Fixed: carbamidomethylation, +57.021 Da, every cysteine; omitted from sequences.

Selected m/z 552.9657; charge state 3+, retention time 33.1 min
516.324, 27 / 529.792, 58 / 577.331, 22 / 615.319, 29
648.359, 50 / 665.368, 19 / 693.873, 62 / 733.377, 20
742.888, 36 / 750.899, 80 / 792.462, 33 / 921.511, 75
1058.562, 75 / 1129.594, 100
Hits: unknown
Precursor neutral mass: 1655.875 Da

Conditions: The sample material stems from Arabidopsis thaliana. Protease used: trypsin. MS/MS acquired on Q Exactive.